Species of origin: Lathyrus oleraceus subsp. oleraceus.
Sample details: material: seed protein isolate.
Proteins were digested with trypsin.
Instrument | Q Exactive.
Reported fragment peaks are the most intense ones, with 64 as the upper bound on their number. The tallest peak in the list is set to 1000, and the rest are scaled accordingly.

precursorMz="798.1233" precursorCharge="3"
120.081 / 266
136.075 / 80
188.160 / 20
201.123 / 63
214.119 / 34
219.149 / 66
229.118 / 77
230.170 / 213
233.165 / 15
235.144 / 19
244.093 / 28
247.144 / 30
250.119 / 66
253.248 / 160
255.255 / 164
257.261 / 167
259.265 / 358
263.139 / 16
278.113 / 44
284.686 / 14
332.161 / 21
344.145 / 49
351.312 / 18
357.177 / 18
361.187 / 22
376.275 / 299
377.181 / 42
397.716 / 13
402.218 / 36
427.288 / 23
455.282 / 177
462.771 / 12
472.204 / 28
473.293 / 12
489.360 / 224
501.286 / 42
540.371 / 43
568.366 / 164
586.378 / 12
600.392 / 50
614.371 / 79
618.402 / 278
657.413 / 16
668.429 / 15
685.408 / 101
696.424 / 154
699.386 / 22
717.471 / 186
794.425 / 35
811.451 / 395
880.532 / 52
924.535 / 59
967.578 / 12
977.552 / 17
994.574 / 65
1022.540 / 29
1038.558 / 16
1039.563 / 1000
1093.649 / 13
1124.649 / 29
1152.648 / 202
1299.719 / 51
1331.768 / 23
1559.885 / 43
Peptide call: (tmt)-PQLQDLDIFVNYVEIK(tmt) [almost certain, 99%]
Chemical formula: C106[13C]8H180N22[15N]2O31; Monoisotopic mass: 2391.3455 Da; Bonds covered: 14 of 15; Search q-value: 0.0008; Observed mass: 2391.348 Da; Peptide ends: one end was not made by the enzyme; Stretches of unproven order: P1-Q2
Assignments:
m/z 1039.563: b7
m/z 811.451: b5
m/z 376.275: y1
m/z 618.402: y3
m/z 120.081: immonium F
m/z 489.360: y2
m/z 230.170: tag ion
m/z 1152.648: b8
m/z 717.471: y4
m/z 455.282: b2
m/z 568.366: b3
m/z 696.424: b4
m/z 136.075: immonium Y
m/z 229.118: int DL
m/z 219.149: int FV-CO
m/z 250.119: int NY-CO
m/z 994.574: y6
m/z 201.123: int DL-CO
m/z 924.535: b6
m/z 880.532: y5
m/z 1299.719: b9
m/z 600.392: y3-H2O
m/z 344.145: int DLD
m/z 278.113: int NY
m/z 540.371: a3
m/z 377.181: int VNY
m/z 794.425: b5-NH3
m/z 214.119: int VN
m/z 247.144: int FV
m/z 1022.540: b7-NH3
m/z 1124.649: a8
m/z 472.204: int QDLD
m/z 244.093: int QD
m/z 427.288: a2
m/z 361.187: int FVN
m/z 235.144: int YV-CO
m/z 357.177: int LQD
m/z 977.552: y6-NH3
m/z 263.139: int YV
m/z 668.429: a4
m/z 1093.649: y7